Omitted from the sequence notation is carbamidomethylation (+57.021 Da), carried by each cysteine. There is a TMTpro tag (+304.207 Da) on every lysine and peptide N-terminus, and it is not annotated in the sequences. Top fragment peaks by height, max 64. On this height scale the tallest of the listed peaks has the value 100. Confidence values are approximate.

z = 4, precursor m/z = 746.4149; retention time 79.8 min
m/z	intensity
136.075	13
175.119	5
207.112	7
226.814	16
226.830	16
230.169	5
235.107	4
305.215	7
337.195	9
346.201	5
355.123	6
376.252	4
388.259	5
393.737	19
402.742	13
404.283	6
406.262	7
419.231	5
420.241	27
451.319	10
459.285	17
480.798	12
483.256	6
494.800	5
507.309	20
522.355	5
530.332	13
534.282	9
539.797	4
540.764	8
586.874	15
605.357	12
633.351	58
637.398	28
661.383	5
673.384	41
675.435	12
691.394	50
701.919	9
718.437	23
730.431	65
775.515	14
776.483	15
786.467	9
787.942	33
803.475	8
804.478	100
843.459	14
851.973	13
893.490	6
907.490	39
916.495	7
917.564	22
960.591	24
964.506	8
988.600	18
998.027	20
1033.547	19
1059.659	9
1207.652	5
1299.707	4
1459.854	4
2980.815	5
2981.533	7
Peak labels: 175.119: y1+, 775.515: y4+, 388.259: y4++, 960.591: y6+, 480.798: y6++, 1059.659: y7+, 530.332: y7++, 586.874: y8++, 637.398: y9++, 701.919: y10++, 1459.854: y11+, 730.431: y11++, 787.942: y12++, 851.973: y13++, 916.495: y14++, 998.027: y15++, 1033.547: y16++, 406.262: b1+, 507.309: b2+, 691.394: b4+, 804.478: b5+, 917.564: b6+, 988.600: b7+, 843.459: y13-NH3++, 907.490: y14-H2O++, 673.384: b4-H2O+, 786.467: b5-H2O+, 776.483: a5+, 207.112: internal AY-CO, 235.107: internal AY, 136.075: immonium Y, 305.215: intact tag
Proposed sequence: TTPSIIAYT[+27.9949]QDGETLVGQPAKR (fairly high)
Molecular formula: C119[13C]14H218N30[15N]4O42 | Error: -0.5 ppm | Bond coverage: 17 of 21 | Measured neutral mass: 2981.630 Da | Residues whose order the peaks leave open: P3-S4, G17-Q18, P19-K21

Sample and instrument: enzyme=trypsin. Spectra were acquired on Orbitrap Fusion Lumos.